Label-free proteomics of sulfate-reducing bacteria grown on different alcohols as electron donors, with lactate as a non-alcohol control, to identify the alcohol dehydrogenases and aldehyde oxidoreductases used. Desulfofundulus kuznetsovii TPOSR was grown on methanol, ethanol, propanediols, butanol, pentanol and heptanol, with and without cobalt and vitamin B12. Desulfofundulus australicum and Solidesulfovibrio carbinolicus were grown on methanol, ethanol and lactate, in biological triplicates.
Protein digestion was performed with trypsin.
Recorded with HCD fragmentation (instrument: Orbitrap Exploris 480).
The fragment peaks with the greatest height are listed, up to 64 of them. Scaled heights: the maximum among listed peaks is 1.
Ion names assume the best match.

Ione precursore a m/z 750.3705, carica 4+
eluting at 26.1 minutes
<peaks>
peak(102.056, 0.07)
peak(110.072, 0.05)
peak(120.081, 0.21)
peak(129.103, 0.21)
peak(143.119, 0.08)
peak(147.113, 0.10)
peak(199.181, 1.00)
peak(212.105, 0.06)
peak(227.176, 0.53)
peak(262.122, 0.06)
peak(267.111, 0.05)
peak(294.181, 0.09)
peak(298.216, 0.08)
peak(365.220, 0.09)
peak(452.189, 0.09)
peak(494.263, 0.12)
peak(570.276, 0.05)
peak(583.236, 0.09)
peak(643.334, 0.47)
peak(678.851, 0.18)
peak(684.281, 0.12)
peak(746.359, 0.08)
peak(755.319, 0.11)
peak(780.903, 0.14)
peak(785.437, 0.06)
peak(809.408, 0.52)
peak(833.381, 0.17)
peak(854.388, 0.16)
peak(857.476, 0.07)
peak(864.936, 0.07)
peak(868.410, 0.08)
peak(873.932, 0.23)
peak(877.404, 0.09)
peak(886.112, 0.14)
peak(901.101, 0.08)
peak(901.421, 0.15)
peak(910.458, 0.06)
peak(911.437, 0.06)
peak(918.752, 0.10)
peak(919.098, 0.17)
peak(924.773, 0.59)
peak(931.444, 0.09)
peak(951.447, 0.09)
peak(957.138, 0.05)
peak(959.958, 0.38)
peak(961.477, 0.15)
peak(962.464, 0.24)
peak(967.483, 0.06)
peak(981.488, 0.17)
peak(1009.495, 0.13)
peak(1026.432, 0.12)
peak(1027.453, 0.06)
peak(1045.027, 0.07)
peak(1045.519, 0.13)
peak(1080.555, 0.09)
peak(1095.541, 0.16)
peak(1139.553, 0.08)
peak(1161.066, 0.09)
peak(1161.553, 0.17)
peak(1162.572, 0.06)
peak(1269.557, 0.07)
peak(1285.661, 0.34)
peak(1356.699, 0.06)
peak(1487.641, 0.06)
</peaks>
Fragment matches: 147.113 [y1 +K], 294.181 [y2 +F], 365.220 [y3 +A], 494.263 [y4 +E], 746.359 [y6 +HD], 833.381 [y7 +S], 961.477 [y8 +K], 1285.661 [y11 +PNL], 643.334 [y11++], 1356.699 [y12 +A], 678.851 [y12++], 780.903 [y14++ +GF], 873.932 [y16++ +EG], 931.444 [y17++ +D], 959.958 [y18++ +G], 1009.495 [y19++ +V], 1045.027 [y20++ +A], 1095.541 [y21++ +T], 1161.066 [y22++ +M], 877.404 [y25+++ +DGH], 901.101 [y26+++ +A], 924.773 [y27+++ +A], 962.464 [y28+++ +L], 227.176 [b2 +IL], 298.216 [b3 +A], 809.408 [b8], 910.458 [b9 +T], 981.488 [b10 +A], 1080.555 [b11 +V], 951.447 [b28+++], 129.103 [y1-H2O], 864.936 [y16-H2O++], 199.181 [a2], 212.105 [PN internal], 262.122 [GGF internal], 102.056 [Imm-E], 110.072 [Imm-H], 120.081 [Imm-F]
Call: ILAADGHMTAVGDEGGFAPNLKSHDEAFK (prob. 0.99)
Modifications: none
Chemical formula: C131H200N36O43S
Theoretical neutral mass: 2997.4291 Da
Intensity explained: 75%
Protein match: Enolase (eno, A0A4P6HMR9)
Position in protein: 192-220